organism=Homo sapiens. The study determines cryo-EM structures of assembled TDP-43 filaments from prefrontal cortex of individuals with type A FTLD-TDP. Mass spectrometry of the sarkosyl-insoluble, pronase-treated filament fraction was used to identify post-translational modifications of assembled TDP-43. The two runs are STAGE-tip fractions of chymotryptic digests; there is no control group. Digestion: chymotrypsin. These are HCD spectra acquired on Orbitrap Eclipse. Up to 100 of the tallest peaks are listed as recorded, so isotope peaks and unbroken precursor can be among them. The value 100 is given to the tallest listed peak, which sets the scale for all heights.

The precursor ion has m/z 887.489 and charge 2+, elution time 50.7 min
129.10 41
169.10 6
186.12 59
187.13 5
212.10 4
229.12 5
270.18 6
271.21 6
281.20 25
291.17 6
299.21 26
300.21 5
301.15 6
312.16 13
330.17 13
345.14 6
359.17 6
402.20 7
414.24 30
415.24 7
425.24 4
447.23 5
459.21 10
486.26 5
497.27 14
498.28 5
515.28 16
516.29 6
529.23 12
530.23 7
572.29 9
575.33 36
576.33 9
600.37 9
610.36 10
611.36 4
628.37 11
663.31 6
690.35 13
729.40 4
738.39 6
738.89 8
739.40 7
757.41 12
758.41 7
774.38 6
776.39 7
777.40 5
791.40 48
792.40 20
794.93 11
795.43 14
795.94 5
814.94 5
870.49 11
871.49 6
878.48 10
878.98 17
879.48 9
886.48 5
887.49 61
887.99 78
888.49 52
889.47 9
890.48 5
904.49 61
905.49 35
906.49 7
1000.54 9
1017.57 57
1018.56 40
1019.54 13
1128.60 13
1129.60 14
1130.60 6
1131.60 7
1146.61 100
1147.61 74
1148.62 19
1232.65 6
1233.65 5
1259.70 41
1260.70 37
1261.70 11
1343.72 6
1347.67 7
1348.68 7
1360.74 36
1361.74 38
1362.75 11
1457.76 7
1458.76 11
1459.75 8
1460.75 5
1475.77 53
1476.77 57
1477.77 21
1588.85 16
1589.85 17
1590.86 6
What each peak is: 291.17 [y3], 575.33 [y5], 690.35 [y6], 791.40 [y7], 904.49 [y8], 1017.57 [y9], 1146.61 [y10], 1259.70 [y11], 1360.74 [y12], 1475.77 [y13], 738.39 [y13^2], 1588.85 [y14], 794.93 [y14^2], 186.12 [b2], 299.21 [b3], 414.24 [b4], 515.28 [b5], 628.37 [b6], 757.41 [b7], 870.49 [b8], 129.10 [y1-18], 402.20 [y4-17], 774.38 [y7-17], 1000.54 [y9-17], 1128.60 [y10-18], 1343.72 [y12-17], 1457.76 [y13-18], 169.10 [b2-17], 281.20 [b3-18], 497.27 [b5-18], 610.36 [b6-18], 271.21 [a3], 600.37 [a6], 878.48 [precursor-18^2], 878.98 [precursor-17^2], 887.49 [precursor^2], 229.12 [ID internal], 312.16 [IDT-18 internal], 330.17 [IDT internal], 459.21 [DTIE internal], 187.13 [b2 isotope], 300.21 [b3 isotope], 415.24 [b4 isotope], 498.28 [b5-18 isotope], 516.29 [b5 isotope], 576.33 [y5 isotope], 611.36 [b6-18 isotope], 738.89 [y13^2 isotope], 739.40 [y13^2 2nd isotope], 758.41 [b7 isotope], 792.40 [y7 isotope], 795.43 [y14^2 isotope], 795.94 [y14^2 2nd isotope], 871.49 [b8 isotope], 879.48 [precursor-17^2 isotope], 887.99 [precursor^2 isotope], 888.49 [precursor^2 2nd isotope], 905.49 [y8 isotope], 906.49 [y8 2nd isotope], 1129.60 [y10-18 isotope], 1130.60 [y10-18 2nd isotope], 1131.60 [y10-18 3rd isotope], 1147.61 [y10 isotope], 1148.62 [y10 2nd isotope], 1260.70 [y11 isotope], 1261.70 [y11 2nd isotope], 1361.74 [y12 isotope], 1362.75 [y12 2nd isotope], 1458.76 [y13-18 isotope], 1459.75 [y13-18 2nd isotope], 1460.75 [y13-18 3rd isotope], 1476.77 [y13 isotope], 1477.77 [y13 2nd isotope], 1589.85 [y14 isotope], 1590.86 [y14 2nd isotope]
Potential peptides:
* GKIDTIEIITDRQSGK [very high]
Elemental formula: C75H132N22O27
Monoisotopic mass: 1772.9632 Da
Backbone bonds with an ion: 11 of 15
Protein: Heterogeneous nuclear ribonucleoproteins A2/B1 (HNRNPA2B1, P22626)
Residues: 136-151